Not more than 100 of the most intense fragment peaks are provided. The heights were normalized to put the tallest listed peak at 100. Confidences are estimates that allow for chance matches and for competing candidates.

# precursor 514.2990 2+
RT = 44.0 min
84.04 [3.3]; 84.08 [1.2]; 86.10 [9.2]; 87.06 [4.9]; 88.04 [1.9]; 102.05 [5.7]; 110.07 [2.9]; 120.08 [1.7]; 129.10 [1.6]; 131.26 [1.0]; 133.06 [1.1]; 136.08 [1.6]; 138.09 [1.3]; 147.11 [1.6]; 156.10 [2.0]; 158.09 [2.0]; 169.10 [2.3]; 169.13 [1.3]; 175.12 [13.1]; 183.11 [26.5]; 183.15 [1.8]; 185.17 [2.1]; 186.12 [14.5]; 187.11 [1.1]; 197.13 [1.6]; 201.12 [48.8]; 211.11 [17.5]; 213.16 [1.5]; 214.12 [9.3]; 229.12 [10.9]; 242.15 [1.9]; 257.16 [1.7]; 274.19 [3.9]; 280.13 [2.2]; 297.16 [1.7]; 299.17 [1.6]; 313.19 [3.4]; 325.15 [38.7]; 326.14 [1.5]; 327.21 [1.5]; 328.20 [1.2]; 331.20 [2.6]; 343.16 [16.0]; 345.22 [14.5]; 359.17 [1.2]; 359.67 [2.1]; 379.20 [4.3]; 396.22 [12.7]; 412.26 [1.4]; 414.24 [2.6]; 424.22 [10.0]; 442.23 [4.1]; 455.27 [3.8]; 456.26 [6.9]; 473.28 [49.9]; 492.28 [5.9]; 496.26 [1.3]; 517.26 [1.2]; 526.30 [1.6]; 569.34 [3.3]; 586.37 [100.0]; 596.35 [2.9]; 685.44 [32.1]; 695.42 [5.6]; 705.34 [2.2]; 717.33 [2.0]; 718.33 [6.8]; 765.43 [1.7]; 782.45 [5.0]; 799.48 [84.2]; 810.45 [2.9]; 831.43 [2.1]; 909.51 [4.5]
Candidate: EVNVIQAVR
Match confidence: 0.99
PTMs: none
Precursor mass error: +1.2 ppm
Protein: Alveolin domain containing intermediate filament IMC12 (IMC12, A0A125YQN0)
Location: 83-91
Measured neutral mass: 1026.583 Da
Marked peaks:
immonium E-H2O 84.04
immonium L/I 86.10
immonium N 87.06
a_1+ 102.05
y_1-NH3+ 158.09
y_1+ 175.12
VI-CO internal 185.17
VN-CO internal 186.12
a_2+ 201.12
b_2-H2O+ 211.11
VI internal 213.16
VN internal 214.12
b_2+ 229.12
IQ internal 242.15
y_2-NH3+ 257.16
y_2+ 274.19
QAV internal 299.17
VNV internal 313.19
b_3-H2O+ 325.15
b_3-NH3+ 326.14
NVI internal 327.21
y_3-NH3+ 328.20
b_3+ 343.16
y_3+ 345.22
VIQA internal 412.26
a_4+ 414.24
b_4-H2O+ 424.22
b_4+ 442.23
y_4-H2O+ 455.27
y_4-NH3+ 456.26
y_4+ 473.28
y_5-NH3+ 569.34
y_5+ 586.37
y_6+ 685.44
y_7-NH3+ 782.45
y_7+ 799.48

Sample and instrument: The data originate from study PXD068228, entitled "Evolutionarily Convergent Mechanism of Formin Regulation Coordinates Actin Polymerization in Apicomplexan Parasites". Biological source: Toxoplasma gondii ME49. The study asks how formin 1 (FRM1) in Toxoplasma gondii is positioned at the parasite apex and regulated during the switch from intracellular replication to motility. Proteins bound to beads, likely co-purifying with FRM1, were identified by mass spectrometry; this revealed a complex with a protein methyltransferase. Proteolytic enzyme: trypsin. Spectrometer: Orbitrap Eclipse.